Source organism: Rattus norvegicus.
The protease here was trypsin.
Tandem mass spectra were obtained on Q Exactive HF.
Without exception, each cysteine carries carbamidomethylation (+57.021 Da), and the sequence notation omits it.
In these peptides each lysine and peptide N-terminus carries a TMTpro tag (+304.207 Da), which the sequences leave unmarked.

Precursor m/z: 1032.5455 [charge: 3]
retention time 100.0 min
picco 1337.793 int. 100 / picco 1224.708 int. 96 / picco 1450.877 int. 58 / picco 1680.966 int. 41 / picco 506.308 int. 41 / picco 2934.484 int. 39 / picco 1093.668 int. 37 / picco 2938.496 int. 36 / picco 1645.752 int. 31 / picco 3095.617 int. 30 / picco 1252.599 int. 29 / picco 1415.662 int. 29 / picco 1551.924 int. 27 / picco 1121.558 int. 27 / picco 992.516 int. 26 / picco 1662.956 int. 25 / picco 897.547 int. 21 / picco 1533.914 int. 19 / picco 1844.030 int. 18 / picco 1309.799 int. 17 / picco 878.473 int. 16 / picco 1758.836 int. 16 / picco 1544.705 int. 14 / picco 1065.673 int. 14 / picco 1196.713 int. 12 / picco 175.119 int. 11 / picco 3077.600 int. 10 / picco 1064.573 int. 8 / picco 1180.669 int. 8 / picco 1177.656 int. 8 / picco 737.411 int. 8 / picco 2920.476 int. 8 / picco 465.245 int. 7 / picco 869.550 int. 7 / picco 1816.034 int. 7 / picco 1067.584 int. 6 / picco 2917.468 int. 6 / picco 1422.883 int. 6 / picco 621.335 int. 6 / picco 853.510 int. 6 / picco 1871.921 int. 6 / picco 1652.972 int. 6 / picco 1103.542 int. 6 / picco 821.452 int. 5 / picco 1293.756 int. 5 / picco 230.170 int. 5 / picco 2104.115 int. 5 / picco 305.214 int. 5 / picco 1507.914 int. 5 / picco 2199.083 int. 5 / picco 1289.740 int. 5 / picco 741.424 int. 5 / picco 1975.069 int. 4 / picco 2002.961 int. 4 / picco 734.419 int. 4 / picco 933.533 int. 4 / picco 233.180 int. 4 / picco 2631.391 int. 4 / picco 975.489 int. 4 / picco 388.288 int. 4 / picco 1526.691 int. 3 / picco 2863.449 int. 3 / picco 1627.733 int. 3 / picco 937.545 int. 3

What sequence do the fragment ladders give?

Taking the precursor at m/z 1032.5455 with its charge of 3+, we get a neutral mass of 3094.615 Da.

Here is the y series, read from the C-terminus and starting from water plus a proton (19.018):
y1 175.119: +156.101 = R
y ion 506.308: +331.189 = an unresolved gap
y ion 621.335: +115.027 = D
y ion 734.419: +113.084 = L/I
y ion 821.452: +87.033 = S
y ion 878.473: +57.021 = G
y ion 992.516: +114.043 = N
y ion 1121.558: +129.042 = E
y ion 1252.599: +131.041 = M
y ion 1415.662: +163.063 = Y
y ion 1544.705: +129.043 = E
y ion 1645.752: +101.047 = T
y ion 1758.836: +113.084 = L/I
y ion 1871.921: +113.085 = L/I
y ion 2002.961: +131.040 = M
y ion 2199.083: +196.122 = a gap that could be P + V
y ion 2631.391: +432.308 = K(+304.21)
From: last y ion; to: whole peptide (MH+); difference: 464.23 = C(+57.02) with the terminal +304.21

Series: b; read from: N-terminus; start: a proton (1.007):
b1 465.245: +464.238 = C(+57.02) with the terminal +304.21
b2 897.547: +432.302 = K(+304.21)
b4 1093.668: +196.121 = a gap that could be P + V
b5 1224.708: +131.040 = M
b6 1337.793: +113.085 = L/I
b7 1450.877: +113.084 = L/I
b8 1551.924: +101.047 = T
b9 1680.966: +129.042 = E
b10 1844.030: +163.064 = Y
b11 1975.069: +131.039 = M
b12 2104.115: +129.046 = E

The steps fix CK[196.121 Da]MLLTEYMENGSLD[331.189 Da]R, where a mass stands for residues that they leave open. Leu and Ile weigh the same, so both are written L.

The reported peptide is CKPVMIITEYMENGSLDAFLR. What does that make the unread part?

PV accounts for the 196.121 gap (calc. 196.121).
AFL accounts for the 331.189 gap (calc. 331.190).
Total: 3094.615 Da calculated, 3094.615 Da from the precursor.

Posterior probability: 99%
Fragment annotation:
  1337.793 b6
  1224.708 b5
  1450.877 b7
  1680.966 b9
  506.308 y4
  1093.668 b4
  1645.752 y14
  3095.617 prec
  1252.599 y11
  1415.662 y12
  1551.924 b8
  1121.558 y10
  992.516 y9
  1662.956 b9-H2O
  897.547 b2
  1533.914 b8-H2O
  1844.030 b10
  1309.799 a6
  878.473 y8
  1758.836 y15
  1544.705 y13
  1065.673 a4
  1196.713 a5
  175.119 y1
  465.245 b1
  869.550 a2
  1816.034 a10
  1422.883 a7
  621.335 y5
  1871.921 y16
  1652.972 a9
  1103.542 y10-H2O
  821.452 y7
  2104.115 b12
  305.214 cleaved tag
  2199.083 y19
  1975.069 b11
  2002.961 y17
  734.419 y6
  2631.391 y20
  975.489 y9-NH3
  1526.691 y13-H2O
  1627.733 y14-H2O